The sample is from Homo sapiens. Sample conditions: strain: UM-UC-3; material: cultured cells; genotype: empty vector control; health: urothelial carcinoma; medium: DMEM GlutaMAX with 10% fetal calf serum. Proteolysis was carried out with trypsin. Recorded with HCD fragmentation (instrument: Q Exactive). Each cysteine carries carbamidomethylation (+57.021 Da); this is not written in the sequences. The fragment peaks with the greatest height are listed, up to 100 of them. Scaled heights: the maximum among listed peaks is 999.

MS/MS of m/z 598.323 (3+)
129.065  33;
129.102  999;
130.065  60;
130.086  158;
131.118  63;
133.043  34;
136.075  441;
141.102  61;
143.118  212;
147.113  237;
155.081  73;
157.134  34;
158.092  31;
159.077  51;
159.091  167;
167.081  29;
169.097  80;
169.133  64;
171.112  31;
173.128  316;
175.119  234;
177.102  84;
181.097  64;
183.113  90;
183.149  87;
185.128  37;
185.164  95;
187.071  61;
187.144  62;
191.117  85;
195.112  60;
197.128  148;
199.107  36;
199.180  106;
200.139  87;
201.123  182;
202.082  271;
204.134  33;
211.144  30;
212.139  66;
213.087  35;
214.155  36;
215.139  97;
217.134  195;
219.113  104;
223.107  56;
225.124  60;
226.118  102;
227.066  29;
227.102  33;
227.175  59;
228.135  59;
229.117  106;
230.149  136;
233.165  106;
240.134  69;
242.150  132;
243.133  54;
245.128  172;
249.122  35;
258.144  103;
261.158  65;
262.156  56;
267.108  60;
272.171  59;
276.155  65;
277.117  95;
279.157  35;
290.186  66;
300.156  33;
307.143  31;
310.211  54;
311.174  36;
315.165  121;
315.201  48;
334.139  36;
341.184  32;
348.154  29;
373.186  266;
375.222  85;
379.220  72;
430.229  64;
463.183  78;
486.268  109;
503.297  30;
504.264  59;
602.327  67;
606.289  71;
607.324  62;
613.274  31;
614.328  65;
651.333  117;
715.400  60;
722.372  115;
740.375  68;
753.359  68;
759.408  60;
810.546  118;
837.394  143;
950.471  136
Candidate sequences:
* TKPFQLQLDAFEVEK: 99%
Theoretical neutral mass: 1791.9407 Da
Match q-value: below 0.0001
Source protein: Hyaluronan mediated motility receptor (HMMR, O75330)
Position in protein: 590-604
Taxon: Homo sapiens
Precursor neutral mass: 1791.947 Da
Residues whose order the peaks leave open: T1-K2, P3-Q5, L6-Q7
Peak assignments:
y1-H2O 129.102
y1-NH3 130.086
y1 147.113
b2-H2O 212.139
b2 230.149
y2-H2O 258.144
y2 276.155
y3 375.222
y4 504.264
b5 602.327
y5 651.333
y6 722.372
b13^2+ 759.408
y7 837.394
y8 950.471